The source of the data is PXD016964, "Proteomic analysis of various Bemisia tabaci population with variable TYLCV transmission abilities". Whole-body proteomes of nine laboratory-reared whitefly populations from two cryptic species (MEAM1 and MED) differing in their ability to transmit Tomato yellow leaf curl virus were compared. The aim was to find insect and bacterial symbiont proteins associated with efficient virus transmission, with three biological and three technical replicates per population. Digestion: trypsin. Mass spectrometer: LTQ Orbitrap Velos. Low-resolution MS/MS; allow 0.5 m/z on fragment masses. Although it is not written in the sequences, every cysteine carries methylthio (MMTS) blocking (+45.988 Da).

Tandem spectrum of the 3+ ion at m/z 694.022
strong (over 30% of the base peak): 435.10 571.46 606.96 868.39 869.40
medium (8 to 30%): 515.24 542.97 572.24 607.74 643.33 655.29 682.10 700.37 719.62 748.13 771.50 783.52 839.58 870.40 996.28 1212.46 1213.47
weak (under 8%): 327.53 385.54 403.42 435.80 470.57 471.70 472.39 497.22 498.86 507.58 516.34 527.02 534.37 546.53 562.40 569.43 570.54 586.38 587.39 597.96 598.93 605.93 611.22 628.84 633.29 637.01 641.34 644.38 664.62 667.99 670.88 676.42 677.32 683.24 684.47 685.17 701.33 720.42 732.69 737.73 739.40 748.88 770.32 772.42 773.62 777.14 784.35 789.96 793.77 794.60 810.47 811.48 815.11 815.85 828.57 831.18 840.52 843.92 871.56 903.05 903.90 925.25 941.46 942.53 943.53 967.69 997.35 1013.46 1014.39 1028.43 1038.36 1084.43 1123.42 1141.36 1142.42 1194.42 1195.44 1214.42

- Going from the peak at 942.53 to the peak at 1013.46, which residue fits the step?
  The spacing comes out at 70.93. That corresponds to alanine (A), residue mass 71.04.

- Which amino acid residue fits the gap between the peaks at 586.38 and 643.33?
  The residue mass of glycine (G) is 57.02, which matches the gap of 56.95.

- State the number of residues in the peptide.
  A total of 25 residues.

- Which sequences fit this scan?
  LASMPSGGAVAAAGAPAGGAPAAEK [99%]

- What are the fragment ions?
  * 435.10 = y10^2
* 497.22 = y5-18
* 515.24 = y5
* 516.34 = y5 iso1
* 542.97 = b13^2
* 571.46 = b14^2
* 586.38 = y6
* 606.96 = b15^2
* 643.33 = y7
* 655.29 = b16^2 or y16^2
* 682.10 = b17-18^2 or y17-17^2
* 700.37 = y8
* 719.62 = b18^2
* 748.13 = b19^2
* 771.50 = y9
* 783.52 = b20^2
* 839.58 = y21^2
* 868.39 = y10
* 869.40 = y10 iso1
* 942.53 = b11
* 1013.46 = b12
* 1014.39 = b12 iso1
* 1084.43 = b13
* 1212.46 = b15
* 1213.47 = b15 iso1

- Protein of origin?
  Large ribosomal subunit protein P2 (BEMITA_LOCUS4854, A0A9P0EZK1), residues 61 to 85.